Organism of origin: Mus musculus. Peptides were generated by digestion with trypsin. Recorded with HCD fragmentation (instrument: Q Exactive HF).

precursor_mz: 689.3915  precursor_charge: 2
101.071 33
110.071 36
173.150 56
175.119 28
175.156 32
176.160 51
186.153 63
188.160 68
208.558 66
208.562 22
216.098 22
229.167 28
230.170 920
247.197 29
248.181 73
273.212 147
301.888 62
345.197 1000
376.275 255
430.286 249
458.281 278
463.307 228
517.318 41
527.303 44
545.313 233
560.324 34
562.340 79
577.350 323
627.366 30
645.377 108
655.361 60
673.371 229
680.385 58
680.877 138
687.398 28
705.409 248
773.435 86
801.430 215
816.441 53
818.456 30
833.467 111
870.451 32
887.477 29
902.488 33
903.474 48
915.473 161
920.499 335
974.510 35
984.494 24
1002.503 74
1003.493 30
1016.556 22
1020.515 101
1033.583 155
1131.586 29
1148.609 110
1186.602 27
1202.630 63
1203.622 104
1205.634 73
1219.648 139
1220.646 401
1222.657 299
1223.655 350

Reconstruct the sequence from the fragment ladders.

The precursor ion (m/z 689.3915, charge 2+) has a neutral mass of 1376.768 Da.

y ladder, starting at 19.018 for water plus a proton, read from the C-terminus:
y1 376.275: +357.257 = K(+229.16)
y2 463.307: +87.032 = S
y3 577.350: +114.043 = N
y4 705.409: +128.059 = Q
y5 833.467: +128.058 = Q
y6 920.499: +87.032 = S
y7 1033.583: +113.084 = L/I
How far from the last y ion to MH+? 344.19 = D with the terminal +229.16

Reading the b ions from the N-terminus, with a proton (1.007) as the start:
b1 345.197: +344.190 = D with the terminal +229.16
b2 458.281: +113.084 = L/I
b3 545.313: +87.032 = S
b4 673.371: +128.058 = Q
b5 801.430: +128.059 = Q
b6 915.473: +114.043 = N
b7 1002.503: +87.030 = S
Gap from the last b ion to MH+ - H2O: 357.26 = K(+229.16)

The spectrum matches (+229.16)-DISQQNSK(+229.16), whose calculated mass is 1376.767 Da. The ladders do not distinguish L from I.

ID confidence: very high
What each peak is: 101.071 [Q immonium], 216.098 [internal SQ], 230.170 [whole tag], 345.197 [b1], 376.275 [y1], 430.286 [a2], 458.281 [b2], 463.307 [y2], 517.318 [a3], 527.303 [b3-H2O], 545.313 [b3], 560.324 [y3-NH3], 577.350 [y3], 645.377 [a4], 655.361 [b4-H2O], 673.371 [b4], 680.385 [p-H2O²⁺], 680.877 [p-NH3²⁺], 687.398 [y4-H2O], 705.409 [y4], 773.435 [a5], 801.430 [b5], 816.441 [y5-NH3], 833.467 [y5], 887.477 [a6], 902.488 [y6-H2O], 903.474 [y6-NH3], 915.473 [b6], 920.499 [y6], 974.510 [a7], 984.494 [b7-H2O], 1002.503 [b7], 1016.556 [y7-NH3], 1033.583 [y7]